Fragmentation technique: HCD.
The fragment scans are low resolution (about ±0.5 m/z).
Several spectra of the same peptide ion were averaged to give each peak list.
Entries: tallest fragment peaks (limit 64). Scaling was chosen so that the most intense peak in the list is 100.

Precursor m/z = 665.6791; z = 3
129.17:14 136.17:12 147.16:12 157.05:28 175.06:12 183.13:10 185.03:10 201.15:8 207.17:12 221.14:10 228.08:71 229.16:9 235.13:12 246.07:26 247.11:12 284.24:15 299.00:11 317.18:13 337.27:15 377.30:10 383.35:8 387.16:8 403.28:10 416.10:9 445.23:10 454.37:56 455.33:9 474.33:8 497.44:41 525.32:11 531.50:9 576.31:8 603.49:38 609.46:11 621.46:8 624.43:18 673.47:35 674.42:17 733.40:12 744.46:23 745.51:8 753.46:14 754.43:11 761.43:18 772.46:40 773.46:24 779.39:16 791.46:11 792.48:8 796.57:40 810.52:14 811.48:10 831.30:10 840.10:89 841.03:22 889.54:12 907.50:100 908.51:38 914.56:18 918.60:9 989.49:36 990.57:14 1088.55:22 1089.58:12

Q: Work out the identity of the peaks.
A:
m/z 147.16: y1
m/z 284.24: y2
m/z 383.35: y3
m/z 753.46: y6
m/z 377.30: y6^2
m/z 810.52: y7
m/z 907.50: y8
m/z 454.37: y8^2
m/z 603.49: y12^2
m/z 791.46: y16^2
m/z 840.10: y17^2
m/z 175.06: b2
m/z 246.07: b3
m/z 317.18: b4
m/z 989.49: b12
m/z 1088.55: b13
m/z 157.05: b2-H2O
m/z 228.08: b3-H2O
m/z 772.46: b9-H2O
m/z 773.46: b9-H2O 13C
m/z 908.51: y8 13C
m/z 990.57: b12 13C
m/z 1089.58: b13 13C

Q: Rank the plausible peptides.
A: SSAAPPAHAGAAVPGPC[Carbamidomethyl]IVHK
Reliability: confident, 99%

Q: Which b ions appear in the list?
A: b2, b3, b4, b12 and b13.

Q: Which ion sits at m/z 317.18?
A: m/z 317.18: b4, the first 4 residues (SSAA), charge 1+.

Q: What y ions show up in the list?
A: y1, y2, y3, y6, y7, y8, y12, y16 and y17.

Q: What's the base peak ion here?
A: Ion y8 is the peak at m/z 907.50: the last 8 residues (PGPCIVHK), charge 1+.